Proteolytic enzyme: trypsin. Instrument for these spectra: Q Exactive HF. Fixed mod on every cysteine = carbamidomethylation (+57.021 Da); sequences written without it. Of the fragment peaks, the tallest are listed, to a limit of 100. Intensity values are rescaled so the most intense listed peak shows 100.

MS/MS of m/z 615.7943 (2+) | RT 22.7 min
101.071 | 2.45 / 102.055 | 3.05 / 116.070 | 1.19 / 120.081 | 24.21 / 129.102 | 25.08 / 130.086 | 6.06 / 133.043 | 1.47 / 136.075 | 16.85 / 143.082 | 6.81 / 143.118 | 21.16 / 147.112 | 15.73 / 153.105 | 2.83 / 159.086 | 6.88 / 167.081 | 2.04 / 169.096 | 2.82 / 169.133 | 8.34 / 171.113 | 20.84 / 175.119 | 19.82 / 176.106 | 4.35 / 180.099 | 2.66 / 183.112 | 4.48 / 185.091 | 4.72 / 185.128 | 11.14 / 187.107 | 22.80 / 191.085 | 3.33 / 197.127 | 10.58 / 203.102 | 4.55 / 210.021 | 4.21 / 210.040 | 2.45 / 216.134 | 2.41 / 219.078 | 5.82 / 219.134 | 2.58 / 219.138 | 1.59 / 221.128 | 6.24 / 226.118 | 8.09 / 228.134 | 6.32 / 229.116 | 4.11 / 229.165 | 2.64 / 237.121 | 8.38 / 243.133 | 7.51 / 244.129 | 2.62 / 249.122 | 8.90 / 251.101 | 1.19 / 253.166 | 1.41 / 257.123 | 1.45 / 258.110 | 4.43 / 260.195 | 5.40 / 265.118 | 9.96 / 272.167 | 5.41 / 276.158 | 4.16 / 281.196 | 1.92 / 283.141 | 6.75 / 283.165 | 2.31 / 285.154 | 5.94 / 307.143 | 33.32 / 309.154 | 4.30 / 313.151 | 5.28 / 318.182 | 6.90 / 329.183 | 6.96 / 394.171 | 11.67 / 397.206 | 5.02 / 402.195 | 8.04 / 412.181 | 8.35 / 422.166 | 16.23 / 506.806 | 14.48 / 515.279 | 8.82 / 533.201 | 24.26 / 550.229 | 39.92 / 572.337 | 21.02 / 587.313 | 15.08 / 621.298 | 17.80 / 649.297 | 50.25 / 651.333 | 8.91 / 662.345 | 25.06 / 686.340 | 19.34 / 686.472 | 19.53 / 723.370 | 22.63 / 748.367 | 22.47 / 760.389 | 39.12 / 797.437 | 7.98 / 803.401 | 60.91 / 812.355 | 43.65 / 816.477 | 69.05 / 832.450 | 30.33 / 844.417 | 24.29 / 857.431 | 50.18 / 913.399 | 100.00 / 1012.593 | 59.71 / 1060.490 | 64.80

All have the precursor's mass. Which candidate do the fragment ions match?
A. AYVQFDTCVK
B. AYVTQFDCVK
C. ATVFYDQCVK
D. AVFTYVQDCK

Option D: AVFTYVQDCK. How many b and y ions match? 1 for A, 1 for B, 3 for C and 10 for D.

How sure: high, 99%
Peaks accounted for:
ion	m/z
y7	913.399
y8	1060.490
y5	649.297
y6	812.355
y4	550.229
y2	307.143
y1-H2O	129.102
y4-NH3	533.201
F immonium	120.081
a2	143.118
b2	171.113
Y immonium	136.075
y3	422.166
y1	147.112
b3	318.182
y1-NH3	130.086
b2-H2O	153.105
Q immonium	101.071
C(cam) immonium	133.043